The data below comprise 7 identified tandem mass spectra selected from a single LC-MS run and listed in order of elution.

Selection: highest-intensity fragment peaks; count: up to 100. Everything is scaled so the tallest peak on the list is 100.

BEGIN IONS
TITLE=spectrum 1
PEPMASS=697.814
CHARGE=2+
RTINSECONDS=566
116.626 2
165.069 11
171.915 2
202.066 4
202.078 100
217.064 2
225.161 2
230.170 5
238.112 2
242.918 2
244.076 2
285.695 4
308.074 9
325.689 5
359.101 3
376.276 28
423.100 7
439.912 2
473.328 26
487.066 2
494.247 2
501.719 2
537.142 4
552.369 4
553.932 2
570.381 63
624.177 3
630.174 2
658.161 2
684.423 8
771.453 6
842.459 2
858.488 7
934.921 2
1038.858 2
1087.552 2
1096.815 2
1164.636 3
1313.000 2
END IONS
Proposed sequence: M(ox)C(cam)DNSSNPPK(tmt)
Certainty: 99%
Modifications: oxidation on M1, carbamidomethylation on C2 and a TMT 6/10/11-plex tag on K10; Monoisotopic mass: 1393.6169 Da; Precursor neutral mass: 1393.613 Da
Fragment assignments:
* 230.17 = whole tag
* 244.08 = b2-CH4SO
* 308.07 = b2
* 359.10 = b3-CH4SO
* 376.28 = y1
* 423.10 = b3
* 473.33 = y2
* 537.14 = b4
* 552.37 = y3-H2O
* 570.38 = y3
* 624.18 = b5
* 684.42 = y4
* 771.45 = y5
* 858.49 = y6
* 1087.55 = y8

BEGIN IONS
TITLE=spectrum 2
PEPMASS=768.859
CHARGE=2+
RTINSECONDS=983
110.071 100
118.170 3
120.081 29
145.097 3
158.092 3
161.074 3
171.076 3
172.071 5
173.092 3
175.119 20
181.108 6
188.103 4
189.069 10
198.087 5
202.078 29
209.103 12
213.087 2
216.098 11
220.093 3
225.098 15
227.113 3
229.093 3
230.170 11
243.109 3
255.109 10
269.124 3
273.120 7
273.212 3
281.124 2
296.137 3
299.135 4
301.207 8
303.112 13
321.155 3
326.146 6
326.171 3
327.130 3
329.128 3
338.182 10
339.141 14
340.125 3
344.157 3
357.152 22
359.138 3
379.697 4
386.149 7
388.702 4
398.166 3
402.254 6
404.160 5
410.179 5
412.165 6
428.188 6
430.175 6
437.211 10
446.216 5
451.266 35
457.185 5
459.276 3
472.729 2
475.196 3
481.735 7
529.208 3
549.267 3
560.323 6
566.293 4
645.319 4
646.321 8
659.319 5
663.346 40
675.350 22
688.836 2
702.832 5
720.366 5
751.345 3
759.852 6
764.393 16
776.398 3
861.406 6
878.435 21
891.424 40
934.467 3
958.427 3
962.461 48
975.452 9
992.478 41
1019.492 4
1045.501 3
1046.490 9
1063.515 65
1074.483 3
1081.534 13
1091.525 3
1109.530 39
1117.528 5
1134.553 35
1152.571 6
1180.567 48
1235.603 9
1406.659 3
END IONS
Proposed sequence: (tmt)-ATGTDTDAFAHSN
Certainty: 99%
Modifications: a TMT 6/10/11-plex tag on the N-terminus; Monoisotopic mass: 1535.7055 Da; Precursor neutral mass: 1535.703 Da; Specificity: one end was not made by the enzyme
Fragment assignments:
* 110.07 = immonium H
* 120.08 = immonium F
* 220.09 = y2
* 230.17 = whole tag
* 273.21 = a1
* 296.14 = int(AHS)
* 301.21 = b1
* 339.14 = y3-H2O
* 340.13 = y3-NH3
* 357.15 = y3
* 402.25 = b2
* 410.18 = y4-H2O
* 428.19 = y4
* 459.28 = b3
* 560.32 = b4
* 659.32 = b11++
* 675.35 = b5
* 702.83 = b12++
* 759.85 = prec-H2O++
* 776.40 = b6
* 891.42 = b7
* 934.47 = a8
* 962.46 = b8
* 1081.53 = a9
* 1091.53 = b9-H2O
* 1109.53 = b9
* 1152.57 = a10
* 1180.57 = b10

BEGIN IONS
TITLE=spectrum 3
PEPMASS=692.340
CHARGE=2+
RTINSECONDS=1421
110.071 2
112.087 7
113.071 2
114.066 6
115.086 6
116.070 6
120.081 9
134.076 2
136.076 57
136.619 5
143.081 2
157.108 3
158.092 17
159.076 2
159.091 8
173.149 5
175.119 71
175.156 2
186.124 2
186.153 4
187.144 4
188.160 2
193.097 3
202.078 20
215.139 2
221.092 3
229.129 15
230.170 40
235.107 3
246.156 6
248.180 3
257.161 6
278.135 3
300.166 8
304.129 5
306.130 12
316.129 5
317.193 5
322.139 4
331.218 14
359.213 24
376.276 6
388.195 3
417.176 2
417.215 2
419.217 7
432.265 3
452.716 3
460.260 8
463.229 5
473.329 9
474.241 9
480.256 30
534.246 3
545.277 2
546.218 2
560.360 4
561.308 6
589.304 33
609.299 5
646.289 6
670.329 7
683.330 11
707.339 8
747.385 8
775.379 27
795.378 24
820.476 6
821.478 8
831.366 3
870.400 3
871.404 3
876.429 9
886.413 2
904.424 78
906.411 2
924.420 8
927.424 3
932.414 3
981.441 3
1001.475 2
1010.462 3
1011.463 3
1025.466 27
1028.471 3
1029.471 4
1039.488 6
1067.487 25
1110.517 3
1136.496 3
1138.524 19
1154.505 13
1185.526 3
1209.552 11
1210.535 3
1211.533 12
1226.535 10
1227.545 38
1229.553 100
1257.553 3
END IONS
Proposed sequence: (tmt)-ETEWEYAAR
Certainty: 99%
Modifications: a TMT 6/10/11-plex tag on the N-terminus; Monoisotopic mass: 1382.6669 Da; Precursor neutral mass: 1382.665 Da; Specificity: one end was not made by the enzyme
Fragment assignments:
* 112.09 = immonium R-NH3
* 115.09 = int(AA-CO)
* 136.08 = immonium Y
* 143.08 = int(AA)
* 157.11 = y1-H2O
* 158.09 = y1-NH3
* 159.09 = immonium W
* 175.12 = y1
* 229.13 = y2-NH3
* 230.17 = whole tag
* 235.11 = int(YA)
* 246.16 = y2
* 300.17 = y3-NH3
* 316.13 = int(EW)
* 317.19 = y3
* 331.22 = a1
* 359.21 = b1
* 417.18 = int(TEW)
* 432.27 = a2
* 460.26 = b2
* 463.23 = y4-NH3
* 480.26 = y4
* 546.22 = int(TEWE)
* 561.31 = a3
* 589.30 = b3
* 609.30 = y5
* 683.33 = prec-H2O++
* 747.39 = a4
* 775.38 = b4
* 795.38 = y6
* 876.43 = a5
* 886.41 = b5-H2O
* 904.42 = b5
* 906.41 = y7-H2O
* 924.42 = y7
* 1025.47 = y8
* 1039.49 = a6
* 1067.49 = b6
* 1138.52 = b7
* 1209.55 = b8

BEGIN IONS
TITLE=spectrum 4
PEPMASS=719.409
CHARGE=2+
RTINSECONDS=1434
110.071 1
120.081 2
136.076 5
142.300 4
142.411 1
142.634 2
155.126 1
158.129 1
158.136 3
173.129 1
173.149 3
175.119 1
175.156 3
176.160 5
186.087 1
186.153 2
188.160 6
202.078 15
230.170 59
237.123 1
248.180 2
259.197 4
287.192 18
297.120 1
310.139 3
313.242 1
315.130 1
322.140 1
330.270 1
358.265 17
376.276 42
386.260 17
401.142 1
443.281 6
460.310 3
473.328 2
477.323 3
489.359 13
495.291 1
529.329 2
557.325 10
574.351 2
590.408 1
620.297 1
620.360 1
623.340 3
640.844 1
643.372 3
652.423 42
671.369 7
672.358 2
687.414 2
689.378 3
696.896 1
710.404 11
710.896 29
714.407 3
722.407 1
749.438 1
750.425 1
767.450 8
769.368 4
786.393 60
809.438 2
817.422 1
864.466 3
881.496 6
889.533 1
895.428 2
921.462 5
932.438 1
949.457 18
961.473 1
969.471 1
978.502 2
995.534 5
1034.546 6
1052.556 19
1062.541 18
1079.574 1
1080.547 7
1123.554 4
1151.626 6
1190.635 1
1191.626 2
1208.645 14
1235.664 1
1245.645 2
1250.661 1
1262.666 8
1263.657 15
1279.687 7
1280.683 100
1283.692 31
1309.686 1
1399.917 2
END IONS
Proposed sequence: (tmt)-GVGNNDYLK(tmt)
Certainty: 99%
Modifications: a TMT 6/10/11-plex tag on the N-terminus and a TMT 6/10/11-plex tag on K9; Monoisotopic mass: 1436.8029 Da; Precursor neutral mass: 1436.803 Da; Specificity: one end was not made by the enzyme
Fragment assignments:
* 136.08 = immonium Y
* 230.17 = whole tag
* 259.20 = a1
* 287.19 = b1
* 358.27 = a2
* 376.28 = y1
* 386.26 = b2
* 401.14 = int(GNND)
* 443.28 = b3
* 489.36 = y2
* 529.33 = a4
* 557.33 = b4
* 643.37 = a5
* 652.42 = y3
* 671.37 = b5
* 710.40 = prec-H2O++
* 710.90 = prec-NH3++
* 749.44 = y4-H2O
* 750.43 = y4-NH3
* 767.45 = y4
* 769.37 = b6-NH3
* 786.39 = b6
* 864.47 = y5-NH3
* 881.50 = y5
* 921.46 = a7
* 932.44 = b7-NH3
* 949.46 = b7
* 978.50 = y6-NH3
* 995.53 = y6
* 1034.55 = y7-H2O
* 1052.56 = y7
* 1062.54 = b8
* 1151.63 = y8

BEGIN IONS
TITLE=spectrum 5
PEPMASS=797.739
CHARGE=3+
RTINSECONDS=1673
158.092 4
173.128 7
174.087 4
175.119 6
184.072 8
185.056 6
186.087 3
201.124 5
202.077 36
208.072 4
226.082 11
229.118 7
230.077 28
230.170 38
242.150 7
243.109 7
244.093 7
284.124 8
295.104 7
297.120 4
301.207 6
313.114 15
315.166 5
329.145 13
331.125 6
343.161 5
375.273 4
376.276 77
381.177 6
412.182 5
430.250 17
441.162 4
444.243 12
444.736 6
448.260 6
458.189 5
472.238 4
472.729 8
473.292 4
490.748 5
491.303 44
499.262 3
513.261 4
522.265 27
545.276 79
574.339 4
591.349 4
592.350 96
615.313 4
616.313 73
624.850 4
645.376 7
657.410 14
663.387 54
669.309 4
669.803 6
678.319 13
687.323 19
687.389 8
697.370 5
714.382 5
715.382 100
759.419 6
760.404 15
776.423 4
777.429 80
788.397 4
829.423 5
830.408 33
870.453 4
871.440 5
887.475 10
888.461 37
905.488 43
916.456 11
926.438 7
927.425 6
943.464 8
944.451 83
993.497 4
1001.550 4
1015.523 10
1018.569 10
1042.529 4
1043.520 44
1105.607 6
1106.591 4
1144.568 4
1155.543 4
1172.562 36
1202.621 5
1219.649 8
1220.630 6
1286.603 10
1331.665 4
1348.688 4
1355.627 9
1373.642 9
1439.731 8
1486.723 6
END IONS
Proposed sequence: (tmt)-AEN(deam)AVN(deam)NVENSLQNATDK(tmt)
Certainty: 85%
Not ruled out: (tmt)-AEN(deam)AVNN(deam)VENSLQNATDK(tmt) (15%)
Modifications: a TMT 6/10/11-plex tag on the N-terminus, deamidation on N3, deamidation on N6 and a TMT 6/10/11-plex tag on K18; Monoisotopic mass: 2390.1967 Da; Precursor neutral mass: 2390.195 Da
Fragment assignments (top candidate):
* 158.09 = int(NA-CO)
* 173.13 = int(SL-CO)
* 186.09 = int(NA)
* 201.12 = int(SL)
* 226.08 = int(EN-H2O)
* 229.12 = int(VE)
* 230.08 = int(N(deam)N)
* 230.17 = whole tag
* 242.15 = int(LQ)
* 243.11 = int(QN)
* 244.09 = int(EN)
* 301.21 = b1
* 313.11 = int(ENS-H2O)
* 315.17 = int(NSL)
* 329.15 = int(VN(deam)N)
* 331.13 = int(ENS)
* 343.16 = int(NVE)
* 376.28 = y1
* 430.25 = b2
* 444.24 = y6-H2O++
* 444.74 = y6-NH3++
* 458.19 = int(N(deam)NVE)
* 473.29 = y2-H2O
* 491.30 = y2
* 545.28 = b3
* 574.34 = y3-H2O
* 592.35 = y3
* 616.31 = b4
* 645.38 = y4-H2O
* 663.39 = y4
* 687.39 = a5
* 697.37 = b5-H2O
* 715.38 = b5
* 759.42 = y5-H2O
* 760.40 = y5-NH3
* 777.43 = y5
* 830.41 = b6
* 887.48 = y6-H2O
* 905.49 = y6
* 916.46 = a7
* 926.44 = b7-H2O
* 927.43 = b7-NH3
* 944.45 = b7
* 1001.55 = y7-NH3
* 1015.52 = a8
* 1018.57 = y7
* 1043.52 = b8
* 1105.61 = y8
* 1144.57 = a9
* 1155.54 = b9-NH3
* 1172.56 = b9
* 1202.62 = y9-NH3
* 1219.65 = y9
* 1286.60 = b10
* 1331.67 = y10-NH3
* 1348.69 = y10
* 1355.63 = b11-H2O
* 1373.64 = b11
* 1486.72 = b12

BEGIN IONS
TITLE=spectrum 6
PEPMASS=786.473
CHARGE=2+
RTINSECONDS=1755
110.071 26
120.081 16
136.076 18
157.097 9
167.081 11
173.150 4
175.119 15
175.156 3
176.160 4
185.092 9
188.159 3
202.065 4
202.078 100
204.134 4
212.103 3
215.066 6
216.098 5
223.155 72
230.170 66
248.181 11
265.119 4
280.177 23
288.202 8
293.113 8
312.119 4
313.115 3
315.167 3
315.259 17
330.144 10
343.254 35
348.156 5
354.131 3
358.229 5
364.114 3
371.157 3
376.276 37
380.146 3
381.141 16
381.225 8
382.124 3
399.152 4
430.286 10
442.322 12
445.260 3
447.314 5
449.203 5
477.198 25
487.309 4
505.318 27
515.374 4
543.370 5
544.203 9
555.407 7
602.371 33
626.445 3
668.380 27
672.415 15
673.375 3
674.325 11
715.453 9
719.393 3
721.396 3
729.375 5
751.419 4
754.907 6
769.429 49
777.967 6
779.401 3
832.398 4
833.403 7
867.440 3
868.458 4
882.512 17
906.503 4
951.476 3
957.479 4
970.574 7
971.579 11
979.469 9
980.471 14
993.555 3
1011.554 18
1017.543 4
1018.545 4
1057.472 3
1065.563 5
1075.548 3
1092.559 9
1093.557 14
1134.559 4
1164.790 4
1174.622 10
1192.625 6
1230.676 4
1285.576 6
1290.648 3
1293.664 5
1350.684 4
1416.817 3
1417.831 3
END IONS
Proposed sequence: (tmt)-IVIAQTDPEK(tmt)
Certainty: 99%
Modifications: a TMT 6/10/11-plex tag on the N-terminus and a TMT 6/10/11-plex tag on K10; Monoisotopic mass: 1570.9336 Da; Precursor neutral mass: 1570.931 Da; Specificity: one end was not made by the enzyme
Fragment assignments:
* 230.17 = whole tag
* 315.26 = a1
* 343.25 = b1
* 376.28 = y1
* 442.32 = b2
* 487.31 = y2-H2O
* 505.32 = y2
* 555.41 = b3
* 602.37 = y3
* 626.45 = b4
* 777.97 = prec-NH3++
* 970.57 = b7
* 1017.54 = y7
* 1018.55 = y7 isotope

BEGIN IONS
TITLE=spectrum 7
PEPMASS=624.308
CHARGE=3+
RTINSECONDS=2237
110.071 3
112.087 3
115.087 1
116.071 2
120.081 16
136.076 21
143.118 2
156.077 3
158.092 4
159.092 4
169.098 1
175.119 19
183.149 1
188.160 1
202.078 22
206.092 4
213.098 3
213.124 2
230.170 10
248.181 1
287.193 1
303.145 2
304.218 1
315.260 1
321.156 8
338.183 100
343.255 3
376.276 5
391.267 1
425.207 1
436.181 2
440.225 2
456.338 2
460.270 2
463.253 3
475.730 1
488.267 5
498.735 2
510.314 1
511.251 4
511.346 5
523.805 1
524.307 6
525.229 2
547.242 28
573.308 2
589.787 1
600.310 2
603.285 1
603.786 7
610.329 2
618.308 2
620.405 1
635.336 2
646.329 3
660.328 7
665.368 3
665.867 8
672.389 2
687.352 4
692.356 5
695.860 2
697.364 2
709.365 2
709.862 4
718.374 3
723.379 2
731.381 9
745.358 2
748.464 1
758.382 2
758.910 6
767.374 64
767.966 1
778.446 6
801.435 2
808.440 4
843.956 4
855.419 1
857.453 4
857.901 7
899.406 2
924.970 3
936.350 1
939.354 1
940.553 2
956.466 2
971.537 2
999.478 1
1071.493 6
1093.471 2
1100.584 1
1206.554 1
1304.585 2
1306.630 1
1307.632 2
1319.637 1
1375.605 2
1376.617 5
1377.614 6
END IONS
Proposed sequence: (tmt)-GNSFGYTDLIVDYR with a sodium ion in place of a proton (+21.982 Da); the site is not settled
Certainty: 90%
Precursor neutral mass: 1869.902 Da
Fragment assignments:
* 112.09 = immonium R-NH3
* 120.08 = immonium F
* 136.08 = immonium Y
* 158.09 = y1-NH3
* 175.12 = y1
* 230.17 = whole tag
* 287.19 = b1
* 321.16 = y2-NH3
* 338.18 = y2
* 436.18 = y3-NH3
* 460.27 = a3
* 463.25 = int(D(na)LIV)
* 488.27 = b3
* 618.31 = prec-H2O+++
* 635.34 = b4
* 665.37 = y5
* 692.36 = b5
* 778.45 = y6
* 855.42 = b6
* 956.47 = b7
* 999.48 = y8-NH3
* 1093.47 = b8
* 1206.55 = b9
* 1319.64 = b10

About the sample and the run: Origin (species): Chryseobacterium sp. P567. Conditions of this sample: strain: WX1; material: cells; time: 24 h; medium: doxycycline degradation medium. Digested with trypsin. Spectra were acquired by HCD fragmentation; the instrument was Orbitrap Exploris 480.